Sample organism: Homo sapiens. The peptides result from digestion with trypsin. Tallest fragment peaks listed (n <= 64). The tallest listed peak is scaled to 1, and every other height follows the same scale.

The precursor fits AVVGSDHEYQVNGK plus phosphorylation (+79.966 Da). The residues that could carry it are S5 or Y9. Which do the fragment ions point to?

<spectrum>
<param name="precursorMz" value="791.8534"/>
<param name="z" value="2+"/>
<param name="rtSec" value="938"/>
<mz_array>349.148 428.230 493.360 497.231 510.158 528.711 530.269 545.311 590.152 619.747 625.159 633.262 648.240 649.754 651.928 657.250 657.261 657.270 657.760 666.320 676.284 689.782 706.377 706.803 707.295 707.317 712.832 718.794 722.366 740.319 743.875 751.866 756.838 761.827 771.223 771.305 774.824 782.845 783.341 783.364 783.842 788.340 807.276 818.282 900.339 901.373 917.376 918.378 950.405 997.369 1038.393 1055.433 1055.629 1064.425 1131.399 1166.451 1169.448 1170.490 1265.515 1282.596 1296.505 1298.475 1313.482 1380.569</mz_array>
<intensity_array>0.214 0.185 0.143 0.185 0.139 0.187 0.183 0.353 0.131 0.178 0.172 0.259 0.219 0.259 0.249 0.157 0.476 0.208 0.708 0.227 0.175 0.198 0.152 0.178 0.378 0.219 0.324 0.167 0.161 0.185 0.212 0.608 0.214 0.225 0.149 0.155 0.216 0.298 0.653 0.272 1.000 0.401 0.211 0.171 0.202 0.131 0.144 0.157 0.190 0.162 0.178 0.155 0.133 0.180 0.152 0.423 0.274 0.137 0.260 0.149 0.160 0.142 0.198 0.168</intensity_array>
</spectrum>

The ions b7+ at 666.320, y6+ at 788.340 and y9+ at 1169.448 fit Y9 and not S5. Site assignment: Y9 (AVVGSDHEY(ph)QVNGK).

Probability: 0.99
Assigned peaks: 545.311 y5+, 788.340 y6+, 917.376 y7+, 1169.448 y9+, 657.261 y11++, 706.803 y12++, 666.320 b7+, 1038.393 b9+, 1166.451 b10+, 1265.515 b11+, 633.262 b11++, 718.794 b13++, 771.305 y6-NH3+, 900.339 y7-NH3+, 619.747 y10-H2O++, 1296.505 y11-NH3+, 782.845 precursor-H2O++, 783.341 precursor-NH3++, 657.760 y11++ 13C, 783.842 precursor-NH3++ 13C, 918.378 y7+ 13C